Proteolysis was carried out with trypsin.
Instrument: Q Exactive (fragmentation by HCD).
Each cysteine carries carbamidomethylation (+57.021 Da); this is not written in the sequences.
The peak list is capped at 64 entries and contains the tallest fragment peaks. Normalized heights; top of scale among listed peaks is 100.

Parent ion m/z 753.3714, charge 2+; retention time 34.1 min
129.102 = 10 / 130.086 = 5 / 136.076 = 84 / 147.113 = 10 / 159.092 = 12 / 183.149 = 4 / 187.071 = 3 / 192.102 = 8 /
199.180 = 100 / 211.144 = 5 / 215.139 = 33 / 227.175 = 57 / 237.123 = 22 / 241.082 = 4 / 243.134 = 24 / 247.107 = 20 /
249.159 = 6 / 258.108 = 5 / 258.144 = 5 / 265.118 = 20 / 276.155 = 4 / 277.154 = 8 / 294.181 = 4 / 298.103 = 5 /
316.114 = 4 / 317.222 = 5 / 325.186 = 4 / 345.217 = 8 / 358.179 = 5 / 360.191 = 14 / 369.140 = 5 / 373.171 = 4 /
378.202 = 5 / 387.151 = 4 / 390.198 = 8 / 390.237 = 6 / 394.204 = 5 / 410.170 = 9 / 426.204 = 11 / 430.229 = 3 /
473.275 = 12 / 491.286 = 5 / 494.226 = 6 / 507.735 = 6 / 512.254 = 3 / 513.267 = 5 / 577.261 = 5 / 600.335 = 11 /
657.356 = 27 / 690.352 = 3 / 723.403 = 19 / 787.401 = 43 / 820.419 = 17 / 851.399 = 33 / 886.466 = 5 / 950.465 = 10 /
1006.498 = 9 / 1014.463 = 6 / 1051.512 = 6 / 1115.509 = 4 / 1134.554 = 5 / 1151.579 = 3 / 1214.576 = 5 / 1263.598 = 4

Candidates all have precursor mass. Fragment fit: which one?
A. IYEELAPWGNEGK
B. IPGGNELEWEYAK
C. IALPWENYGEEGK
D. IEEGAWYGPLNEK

Answer: D (IEEGAWYGPLNEK).

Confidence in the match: very likely
What each peak is: y1-H2O+ (129.102), y1-NH3+ (130.086), immonium Y (136.076), y1+ (147.113), immonium W (159.092), a2+ (215.139), b2+ (243.134), internal EGA (258.108), y2-H2O+ (258.144), y2+ (276.155), internal EEG-H2O (298.103), internal EEG (316.114), internal PLN (325.186), y3-NH3+ (373.171), internal EEGA (387.151), y3+ (390.198), y5+ (600.335), y6+ (657.356), y7+ (820.419), y8+ (1006.498), y10+ (1134.554), y11+ (1263.598)
Looks chimeric with: LIYTYPLM(ox)M(ox)AEK/2 at m/z 752.87, with b2+ (227.175), b3+ (390.237), b4+ (491.286), y4+ (494.226), y7+ (851.399), y8+ (1014.463), y9+ (1115.509)